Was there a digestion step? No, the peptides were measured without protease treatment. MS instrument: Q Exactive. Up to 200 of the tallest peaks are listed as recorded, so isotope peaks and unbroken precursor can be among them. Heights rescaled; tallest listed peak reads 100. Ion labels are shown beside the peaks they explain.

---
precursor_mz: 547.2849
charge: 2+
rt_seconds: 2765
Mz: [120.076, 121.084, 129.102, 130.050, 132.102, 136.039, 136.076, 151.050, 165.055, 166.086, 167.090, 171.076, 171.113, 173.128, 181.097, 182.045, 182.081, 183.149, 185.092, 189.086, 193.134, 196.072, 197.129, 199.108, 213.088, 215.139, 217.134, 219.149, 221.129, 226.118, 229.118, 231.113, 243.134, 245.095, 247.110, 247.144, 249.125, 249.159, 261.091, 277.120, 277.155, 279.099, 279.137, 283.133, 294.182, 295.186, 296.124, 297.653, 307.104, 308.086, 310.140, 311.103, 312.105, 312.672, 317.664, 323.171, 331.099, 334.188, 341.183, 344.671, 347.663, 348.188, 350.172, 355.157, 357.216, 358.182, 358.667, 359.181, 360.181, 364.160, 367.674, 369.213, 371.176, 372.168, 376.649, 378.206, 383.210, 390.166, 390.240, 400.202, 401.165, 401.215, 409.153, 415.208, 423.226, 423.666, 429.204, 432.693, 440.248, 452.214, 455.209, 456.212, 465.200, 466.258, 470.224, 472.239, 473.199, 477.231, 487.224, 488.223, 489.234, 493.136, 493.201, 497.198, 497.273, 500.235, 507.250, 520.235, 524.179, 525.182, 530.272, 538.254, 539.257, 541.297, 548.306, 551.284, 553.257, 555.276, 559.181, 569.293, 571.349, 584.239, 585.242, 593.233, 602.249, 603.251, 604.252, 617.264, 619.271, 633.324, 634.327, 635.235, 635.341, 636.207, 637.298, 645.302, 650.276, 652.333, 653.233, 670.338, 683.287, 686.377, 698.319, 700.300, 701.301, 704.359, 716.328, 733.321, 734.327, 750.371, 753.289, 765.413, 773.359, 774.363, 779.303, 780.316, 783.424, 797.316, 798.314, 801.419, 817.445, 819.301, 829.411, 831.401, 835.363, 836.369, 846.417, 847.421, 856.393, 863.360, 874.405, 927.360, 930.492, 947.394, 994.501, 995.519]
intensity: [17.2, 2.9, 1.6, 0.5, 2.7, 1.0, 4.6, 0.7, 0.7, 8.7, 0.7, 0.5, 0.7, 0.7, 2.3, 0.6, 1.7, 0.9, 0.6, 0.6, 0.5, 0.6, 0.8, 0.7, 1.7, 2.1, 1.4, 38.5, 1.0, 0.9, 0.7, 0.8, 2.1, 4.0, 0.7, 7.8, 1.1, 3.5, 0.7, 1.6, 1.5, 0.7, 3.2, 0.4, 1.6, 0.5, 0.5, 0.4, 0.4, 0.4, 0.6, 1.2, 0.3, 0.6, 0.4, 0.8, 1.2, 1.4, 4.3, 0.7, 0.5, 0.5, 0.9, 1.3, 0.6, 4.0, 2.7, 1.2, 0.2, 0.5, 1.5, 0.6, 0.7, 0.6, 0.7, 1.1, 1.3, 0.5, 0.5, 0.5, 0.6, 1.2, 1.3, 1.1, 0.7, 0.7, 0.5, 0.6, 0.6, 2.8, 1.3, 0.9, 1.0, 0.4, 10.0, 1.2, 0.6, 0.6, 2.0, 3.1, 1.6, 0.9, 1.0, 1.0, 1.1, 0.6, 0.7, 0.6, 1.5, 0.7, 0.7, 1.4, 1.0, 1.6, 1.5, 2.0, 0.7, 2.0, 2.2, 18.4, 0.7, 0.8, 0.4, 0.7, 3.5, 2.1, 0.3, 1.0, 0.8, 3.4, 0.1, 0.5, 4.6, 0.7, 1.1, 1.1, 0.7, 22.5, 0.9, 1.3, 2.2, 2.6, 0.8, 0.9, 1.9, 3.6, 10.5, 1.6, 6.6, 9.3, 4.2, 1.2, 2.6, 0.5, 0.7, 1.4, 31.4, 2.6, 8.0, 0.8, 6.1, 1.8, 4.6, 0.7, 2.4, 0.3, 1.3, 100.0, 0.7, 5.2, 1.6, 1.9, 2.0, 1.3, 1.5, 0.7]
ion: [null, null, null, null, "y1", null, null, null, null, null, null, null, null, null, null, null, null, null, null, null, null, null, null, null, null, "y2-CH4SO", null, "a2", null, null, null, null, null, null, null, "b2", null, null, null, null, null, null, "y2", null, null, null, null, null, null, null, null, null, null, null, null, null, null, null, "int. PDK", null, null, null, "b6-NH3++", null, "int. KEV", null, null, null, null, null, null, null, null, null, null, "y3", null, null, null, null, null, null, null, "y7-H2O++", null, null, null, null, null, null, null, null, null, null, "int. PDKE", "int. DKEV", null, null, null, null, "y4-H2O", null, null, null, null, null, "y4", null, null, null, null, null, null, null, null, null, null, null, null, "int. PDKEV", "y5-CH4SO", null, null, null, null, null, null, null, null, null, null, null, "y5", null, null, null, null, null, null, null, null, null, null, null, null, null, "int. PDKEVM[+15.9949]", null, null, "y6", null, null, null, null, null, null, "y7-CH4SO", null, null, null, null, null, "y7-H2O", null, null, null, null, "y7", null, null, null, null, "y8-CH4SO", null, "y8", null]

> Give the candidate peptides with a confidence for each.
VFPDKEVM[+15.9949]L (very strong, 99%)

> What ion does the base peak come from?
That peak, m/z 847.421, is y7: the last 7 residues (PDKEVML), charge 1+.

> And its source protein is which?
Delta(3,5)-Delta(2,4)-dienoyl-CoA isomerase, mitochondrial (ECH1, Q13011), residues 246 to 254.

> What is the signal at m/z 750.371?
Ion: y6. m/z: 750.371. Corresponds to the last 6 residues (DKEVML), charge 1+.

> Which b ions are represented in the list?
b2.